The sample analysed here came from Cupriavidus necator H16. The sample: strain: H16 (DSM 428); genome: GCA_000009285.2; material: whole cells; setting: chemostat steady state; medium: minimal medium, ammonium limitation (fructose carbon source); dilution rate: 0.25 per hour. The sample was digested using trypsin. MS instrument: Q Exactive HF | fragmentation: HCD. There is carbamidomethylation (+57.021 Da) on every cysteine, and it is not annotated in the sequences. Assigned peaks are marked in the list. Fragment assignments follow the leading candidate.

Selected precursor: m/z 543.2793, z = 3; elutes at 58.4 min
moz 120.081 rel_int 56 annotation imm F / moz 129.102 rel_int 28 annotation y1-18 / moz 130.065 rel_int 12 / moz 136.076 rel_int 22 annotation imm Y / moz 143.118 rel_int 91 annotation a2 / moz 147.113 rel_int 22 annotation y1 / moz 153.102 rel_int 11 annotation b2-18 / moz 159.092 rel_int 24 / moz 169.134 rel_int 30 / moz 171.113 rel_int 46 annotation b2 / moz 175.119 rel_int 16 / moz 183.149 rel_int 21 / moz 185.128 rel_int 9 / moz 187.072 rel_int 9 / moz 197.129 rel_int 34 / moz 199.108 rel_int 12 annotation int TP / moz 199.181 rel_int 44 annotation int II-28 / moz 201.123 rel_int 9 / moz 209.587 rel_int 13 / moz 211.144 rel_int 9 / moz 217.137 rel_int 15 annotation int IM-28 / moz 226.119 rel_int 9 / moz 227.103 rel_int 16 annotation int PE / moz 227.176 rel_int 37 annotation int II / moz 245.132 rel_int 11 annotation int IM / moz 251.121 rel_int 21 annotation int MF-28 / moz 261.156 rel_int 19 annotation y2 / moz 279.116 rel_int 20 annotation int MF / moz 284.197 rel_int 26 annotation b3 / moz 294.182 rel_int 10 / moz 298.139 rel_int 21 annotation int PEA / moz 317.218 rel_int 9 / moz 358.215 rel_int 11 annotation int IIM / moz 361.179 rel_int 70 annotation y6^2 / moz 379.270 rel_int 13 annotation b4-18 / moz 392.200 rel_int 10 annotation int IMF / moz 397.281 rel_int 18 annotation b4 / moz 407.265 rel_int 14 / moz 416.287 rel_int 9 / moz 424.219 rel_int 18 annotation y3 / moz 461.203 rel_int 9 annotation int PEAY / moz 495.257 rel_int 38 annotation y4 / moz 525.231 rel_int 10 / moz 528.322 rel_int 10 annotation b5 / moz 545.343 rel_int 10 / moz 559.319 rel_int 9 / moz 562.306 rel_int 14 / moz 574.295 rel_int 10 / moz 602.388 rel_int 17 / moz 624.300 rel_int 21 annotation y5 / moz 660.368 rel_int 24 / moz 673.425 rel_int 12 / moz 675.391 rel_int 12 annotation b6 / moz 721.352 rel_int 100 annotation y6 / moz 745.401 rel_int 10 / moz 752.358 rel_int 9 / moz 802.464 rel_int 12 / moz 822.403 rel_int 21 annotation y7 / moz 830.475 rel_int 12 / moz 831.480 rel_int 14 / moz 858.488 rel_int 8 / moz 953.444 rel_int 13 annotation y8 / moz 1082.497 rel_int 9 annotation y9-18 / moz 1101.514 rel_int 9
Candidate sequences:
1) AVIIMFMTPEAYNK (prob. 0.99)
PTMs: none
Theoretical neutral mass: 1626.8150 Da
Explained intensity: 68%
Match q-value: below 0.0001
From protein: Ysc84 actin-binding domain-containing protein (H16_A0495, Q0KEC6)
Location: 120-133
Species: Cupriavidus necator
Measured neutral mass: 1626.816 Da